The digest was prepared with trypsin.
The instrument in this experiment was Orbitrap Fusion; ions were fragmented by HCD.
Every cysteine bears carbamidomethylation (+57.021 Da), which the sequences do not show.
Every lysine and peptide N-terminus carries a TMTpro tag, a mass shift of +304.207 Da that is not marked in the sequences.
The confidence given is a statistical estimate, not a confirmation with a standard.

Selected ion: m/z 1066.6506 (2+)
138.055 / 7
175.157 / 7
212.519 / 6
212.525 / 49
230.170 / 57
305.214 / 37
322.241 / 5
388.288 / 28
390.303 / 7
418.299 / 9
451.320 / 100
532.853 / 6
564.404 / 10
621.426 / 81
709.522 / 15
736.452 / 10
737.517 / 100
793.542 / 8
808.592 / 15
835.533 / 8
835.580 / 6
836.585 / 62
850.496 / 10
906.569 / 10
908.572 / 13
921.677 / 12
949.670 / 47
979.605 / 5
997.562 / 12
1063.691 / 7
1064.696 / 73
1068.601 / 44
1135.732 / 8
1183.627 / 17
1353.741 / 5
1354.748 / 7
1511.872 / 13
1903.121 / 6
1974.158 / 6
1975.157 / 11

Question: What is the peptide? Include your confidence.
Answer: KVINAFDDGLK
How sure: 0.99
Close rivals: none found

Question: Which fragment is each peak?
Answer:
- tag ion, 305.214
- y1, 451.320
- y2, 564.404
- y3, 621.426
- a1, 709.522
- y4, 736.452
- b1, 737.517
- a2, 808.592
- b2, 836.585
- a3, 921.677
- b3, 949.670
- y8, 1183.627
- b8, 1511.872

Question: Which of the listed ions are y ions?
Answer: y1, y2, y3, y4 and y8.

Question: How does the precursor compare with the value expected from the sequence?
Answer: theoretical_mz=1066.6484; error=+2.0 ppm.